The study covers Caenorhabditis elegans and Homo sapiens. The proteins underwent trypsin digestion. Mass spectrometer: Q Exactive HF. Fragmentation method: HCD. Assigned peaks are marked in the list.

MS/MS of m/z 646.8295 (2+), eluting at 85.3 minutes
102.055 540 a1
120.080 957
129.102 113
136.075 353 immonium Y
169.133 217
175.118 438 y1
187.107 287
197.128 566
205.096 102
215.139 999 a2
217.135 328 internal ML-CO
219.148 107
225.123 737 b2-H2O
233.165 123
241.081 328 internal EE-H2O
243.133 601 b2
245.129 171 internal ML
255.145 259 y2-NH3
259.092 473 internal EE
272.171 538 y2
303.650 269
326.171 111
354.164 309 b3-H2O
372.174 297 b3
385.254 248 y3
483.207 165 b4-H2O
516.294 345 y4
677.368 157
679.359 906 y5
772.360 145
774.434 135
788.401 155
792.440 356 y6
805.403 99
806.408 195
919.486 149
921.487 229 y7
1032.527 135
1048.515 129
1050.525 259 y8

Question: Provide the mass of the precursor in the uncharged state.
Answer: Mass (neutral) 1291.644 Da, computed as (m/z − 1.00728) × 2.

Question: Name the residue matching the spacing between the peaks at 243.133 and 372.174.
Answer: It works out to 129.041, which fits glutamate (E) (residue mass 129.043).

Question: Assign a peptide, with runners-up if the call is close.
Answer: ELEEIYMLPR, probability 99%

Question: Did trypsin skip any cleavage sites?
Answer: None were missed.